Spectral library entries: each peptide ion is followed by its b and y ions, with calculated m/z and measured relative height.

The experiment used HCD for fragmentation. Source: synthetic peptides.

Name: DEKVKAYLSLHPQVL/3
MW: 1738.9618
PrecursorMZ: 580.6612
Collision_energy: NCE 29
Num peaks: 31
132.1019 100 y1
231.1703 38 y2
245.0768 21 b2
336.1898 4 b6++
359.2289 2 y3
373.1718 9 b3
417.7214 14 b7++
456.2816 50 y4
472.2402 23 b4
474.2635 14 b8++
517.7795 4 b9++
535.3057 6 y9++
574.3215 12 b10++
593.3406 6 y5
600.3351 10 b5
634.8717 3 y11++
642.8510 75 b11++
671.3723 10 b6
684.4059 5 y12++
691.3774 12 b12++
706.4246 6 y6
748.4534 20 y13++
755.4066 85 b13++
793.4567 33 y7
804.9409 65 b14++
834.4356 7 b7
906.5407 13 y8
947.5197 4 b8
1069.6040 3 y9
1147.6357 9 b10
1284.6947 5 b11

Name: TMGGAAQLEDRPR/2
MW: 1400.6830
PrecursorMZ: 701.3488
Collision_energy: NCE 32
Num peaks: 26
175.1190 12 y1
233.0954 14 b2
272.1717 42 y2
290.1169 5 b3
347.1384 6 b4
418.1755 7 b5
428.2728 100 y3
457.2462 5 y7++
489.2126 6 b6
492.7647 8 y8++
528.2833 7 y9++
543.2997 20 y4
556.7940 8 y10++
585.3047 33 y11++
617.2712 9 b7
650.8250 17 y12++
672.3423 8 y5
730.3552 6 b8
785.4265 9 y6
859.3978 3 b9
913.4850 7 y7
974.4247 20 b10
984.5221 8 y8
1055.5592 2 y9
1169.6022 15 y11
1227.5786 3 b12

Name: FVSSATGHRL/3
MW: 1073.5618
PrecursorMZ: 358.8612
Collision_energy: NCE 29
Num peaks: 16
132.1019 1 y1
213.1346 8 y3++
241.6453 9 y4++
247.1441 14 b2
288.2030 11 y2
292.1692 34 y5++
327.6877 29 y6++
371.2037 27 y7++
414.7198 36 y8++
425.2619 22 y3
464.2540 4 y9++
482.2834 94 y4
583.3311 100 y5
654.3682 67 y6
741.4002 29 y7
828.4323 22 y8

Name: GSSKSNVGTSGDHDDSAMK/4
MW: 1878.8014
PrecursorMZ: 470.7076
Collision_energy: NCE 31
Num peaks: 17
145.0608 20 b2
147.1128 56 y1
278.1533 21 y2
388.4926 9 y11+++
402.1713 21 y7++
436.2224 26 y4
447.2198 11 b5
488.1955 28 y9++
531.7115 80 y10++
561.2627 100 b6
579.2566 16 y17+++
582.2353 40 y11++
610.7460 93 y12++
666.2763 17 y6
760.8177 16 y15++
803.3352 17 y7
975.3836 17 y9

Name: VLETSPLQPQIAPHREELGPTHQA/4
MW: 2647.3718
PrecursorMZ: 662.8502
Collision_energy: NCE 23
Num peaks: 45
213.1598 50 b2
218.1135 3 y2
342.2024 12 b3
355.1725 2 y3
425.5461 1 y11+++
443.2500 5 b4
457.8970 1 y12+++
481.5760 2 y13+++
519.2707 1 y14+++
530.2820 8 b5
553.2729 2 y5
561.9569 1 y15+++
569.2860 1 y10++
594.3078 56 y16+++
610.2944 3 y6
627.3348 6 b6
636.9940 4 y17+++
637.8154 1 y11++
674.6887 1 y18+++
686.3419 22 y12++
699.3760 1 b19+++
707.0396 78 y19+++
721.8604 17 y13++
723.3784 2 y7
736.0503 30 y20+++
740.4189 5 b7
756.4145 1 b14++
769.7328 15 y21+++
778.4024 11 y14++
812.7471 24 y22+++
842.4317 4 y15++
850.4418 6 y23+++
868.4775 5 b8
890.9581 100 y16++
954.9874 6 y17++
981.4636 1 y9
1011.5294 2 y18++
1048.5604 1 b19++
1060.0558 8 y19++
1093.5887 1 b10
1103.5718 3 y20++
1137.5647 1 y10
1154.0957 1 y21++
1371.6764 1 y12
1442.7135 1 y13

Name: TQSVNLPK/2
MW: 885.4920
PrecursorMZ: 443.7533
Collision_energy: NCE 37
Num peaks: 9
147.1128 15 y1
230.1135 20 b2
244.1656 100 y2
317.1456 2 b3
357.2496 11 y3
471.2926 12 y4
570.3610 6 y5
657.3930 25 y6
785.4516 1 y7

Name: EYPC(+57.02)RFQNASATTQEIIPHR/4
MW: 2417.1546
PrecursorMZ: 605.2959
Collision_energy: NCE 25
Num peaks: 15
175.1190 9 y1
205.1190 11 y3++
293.1132 10 b2
409.2306 100 y3
522.3147 34 y4
626.8359 16 y11++
635.3987 13 y5
662.3544 7 y12++
709.3569 71 y18+++
719.3759 15 y13++
764.4413 24 y6
783.4052 15 y14++
892.3889 9 b15++
892.4999 12 y7
993.5476 7 y8

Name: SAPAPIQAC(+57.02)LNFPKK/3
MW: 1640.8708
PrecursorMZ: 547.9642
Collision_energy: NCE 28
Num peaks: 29
147.1128 4 y1
159.0764 18 b2
256.1292 2 b3
260.1681 1 y4++
275.2078 1 y2
317.1896 1 y5++
327.1663 1 b4
372.2605 8 y3
373.7316 1 y6++
424.2191 1 b5
453.7469 1 y7++
489.2655 3 y8++
519.3289 4 y4
537.3031 1 b6
553.2948 5 y9++
609.8368 3 y10++
633.3719 7 y5
658.3632 100 y11++
693.8818 15 y12++
742.4081 64 y13++
746.4559 6 y6
748.3900 1 b14++
777.9267 1 y14++
906.4866 6 y7
977.5237 7 y8
1105.5823 6 y9
1218.6664 1 y10
1315.7191 2 y11
1386.7562 1 y12

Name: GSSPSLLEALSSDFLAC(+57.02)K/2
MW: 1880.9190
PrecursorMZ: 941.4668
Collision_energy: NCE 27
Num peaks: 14
147.1128 15 y1
307.1435 28 y2
378.1806 36 y3
529.2617 26 b6
642.3457 29 b7
771.3883 27 b8
825.9240 100 y15++
840.3920 43 y7
842.4254 43 b9
927.4241 82 y8
1040.5081 85 y9
1111.5452 67 y10
1240.5878 98 y11
1353.6719 70 y12

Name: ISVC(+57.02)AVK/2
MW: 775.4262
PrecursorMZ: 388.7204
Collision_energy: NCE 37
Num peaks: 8
147.1128 78 y1
201.1234 34 b2
246.1812 70 y2
317.2183 60 y3
460.2224 6 b4
477.2490 100 y4
576.3174 35 y5
663.3494 100 y6

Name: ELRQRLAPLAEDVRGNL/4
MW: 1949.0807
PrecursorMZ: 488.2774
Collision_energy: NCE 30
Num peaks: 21
132.1019 27 y1
243.1339 6 b2
246.1448 2 y2
289.8435 4 b7+++
322.1944 2 b8+++
398.7430 1 b6++
434.2616 63 b7++
459.2674 11 y4
482.7880 7 b8++
539.3300 100 b9++
549.9811 6 b14+++
558.3358 24 y5
568.9883 4 b15+++
574.8486 80 b10++
607.0026 75 b16+++
639.3699 18 b11++
673.3628 40 y6
696.8834 36 b12++
746.4175 2 b13++
802.4053 16 y7
873.4424 5 y8

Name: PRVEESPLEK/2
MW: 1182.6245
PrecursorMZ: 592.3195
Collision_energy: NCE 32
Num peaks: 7
147.1128 100 y1
276.1554 34 y2
398.2034 29 b7++
611.3148 14 b5
698.3468 64 b6
908.4836 64 b8
1037.5262 76 b9